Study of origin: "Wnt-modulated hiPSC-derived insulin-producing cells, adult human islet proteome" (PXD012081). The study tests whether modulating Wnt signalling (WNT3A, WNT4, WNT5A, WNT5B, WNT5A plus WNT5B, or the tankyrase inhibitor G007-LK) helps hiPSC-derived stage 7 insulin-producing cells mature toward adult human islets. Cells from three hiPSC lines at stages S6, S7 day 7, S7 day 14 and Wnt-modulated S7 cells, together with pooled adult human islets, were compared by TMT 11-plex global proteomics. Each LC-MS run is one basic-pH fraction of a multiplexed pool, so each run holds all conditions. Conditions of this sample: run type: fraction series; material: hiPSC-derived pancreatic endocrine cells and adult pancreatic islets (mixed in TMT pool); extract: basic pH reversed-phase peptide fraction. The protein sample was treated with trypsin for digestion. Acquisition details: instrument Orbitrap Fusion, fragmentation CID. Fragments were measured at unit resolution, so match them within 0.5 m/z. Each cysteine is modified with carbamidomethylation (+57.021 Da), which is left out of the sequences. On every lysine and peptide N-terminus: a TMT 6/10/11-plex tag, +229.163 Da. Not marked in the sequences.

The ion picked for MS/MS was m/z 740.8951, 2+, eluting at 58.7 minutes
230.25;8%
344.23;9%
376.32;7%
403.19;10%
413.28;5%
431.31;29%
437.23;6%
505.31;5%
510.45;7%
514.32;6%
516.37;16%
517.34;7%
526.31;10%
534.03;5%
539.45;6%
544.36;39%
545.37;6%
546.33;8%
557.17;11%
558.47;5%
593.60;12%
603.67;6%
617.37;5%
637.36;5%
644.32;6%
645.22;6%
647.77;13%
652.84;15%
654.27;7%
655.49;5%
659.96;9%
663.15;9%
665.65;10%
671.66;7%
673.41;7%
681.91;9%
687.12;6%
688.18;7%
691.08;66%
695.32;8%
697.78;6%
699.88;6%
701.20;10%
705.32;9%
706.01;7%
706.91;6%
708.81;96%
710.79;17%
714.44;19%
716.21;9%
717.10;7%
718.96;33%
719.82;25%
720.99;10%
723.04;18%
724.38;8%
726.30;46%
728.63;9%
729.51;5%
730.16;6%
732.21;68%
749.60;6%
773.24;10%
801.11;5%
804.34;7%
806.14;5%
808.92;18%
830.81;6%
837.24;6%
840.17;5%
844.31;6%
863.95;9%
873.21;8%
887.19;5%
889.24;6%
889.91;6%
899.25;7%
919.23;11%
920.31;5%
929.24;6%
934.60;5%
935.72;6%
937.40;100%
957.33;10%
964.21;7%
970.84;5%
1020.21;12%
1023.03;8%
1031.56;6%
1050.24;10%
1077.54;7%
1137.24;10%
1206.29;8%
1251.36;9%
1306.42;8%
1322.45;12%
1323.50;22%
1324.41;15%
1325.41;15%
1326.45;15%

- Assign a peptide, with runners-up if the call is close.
  NSIPYCIATGR
Estimated confidence: 99%

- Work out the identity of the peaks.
  937.40: y8, 732.21: p-H2O 2+, 544.36: b3, 431.31: b2, 516.37: a3, 403.19: a2, 526.31: b3-H2O, 344.23: b1, 1077.54: b7, 804.34: b5, 545.37: b3 iso1, 413.28: b2-H2O

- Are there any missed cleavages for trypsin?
  There are none.